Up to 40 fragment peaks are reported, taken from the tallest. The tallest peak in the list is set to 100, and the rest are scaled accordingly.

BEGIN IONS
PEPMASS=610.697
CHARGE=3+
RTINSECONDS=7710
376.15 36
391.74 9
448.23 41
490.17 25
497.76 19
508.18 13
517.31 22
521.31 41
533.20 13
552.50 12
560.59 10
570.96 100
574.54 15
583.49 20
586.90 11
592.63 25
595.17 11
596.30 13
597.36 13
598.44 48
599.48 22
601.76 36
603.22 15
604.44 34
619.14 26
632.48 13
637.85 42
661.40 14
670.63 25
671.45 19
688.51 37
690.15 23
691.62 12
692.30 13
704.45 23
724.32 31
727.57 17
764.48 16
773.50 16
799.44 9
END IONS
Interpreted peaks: y1+ 376.15, y2+ 490.17, y3+ 619.14, y4+ 690.15, b5+ 799.44, b7++ 521.31, b8++ 570.96
Leading candidate: (tmt)-LSQLQLEVAENK(tmt), probability 0.99
Modifications: a TMT 6/10/11-plex tag on the N-terminus and a TMT 6/10/11-plex tag on K12; Calculated mass: 1829.0664 Da; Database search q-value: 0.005; Source protein: Kinesin-like protein KIFC3 (Kifc3, O35231); Taxon: Mus musculus; Precursor neutral mass: 1829.069 Da

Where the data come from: The study covers Homo sapiens and Mus musculus. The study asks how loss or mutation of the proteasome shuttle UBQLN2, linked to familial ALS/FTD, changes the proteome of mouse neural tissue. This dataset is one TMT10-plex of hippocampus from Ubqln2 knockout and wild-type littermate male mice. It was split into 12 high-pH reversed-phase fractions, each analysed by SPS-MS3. The sample: material: hippocampus; tmt channels: Ubqln2 knockout and wild type littermates mixed; method: TMT10-plex SPS-MS3, Orbitrap Fusion; fraction: 10. Cleavage enzyme: trypsin. Frag. method: CID. MS2 resolution: low (0.5 m/z tolerance).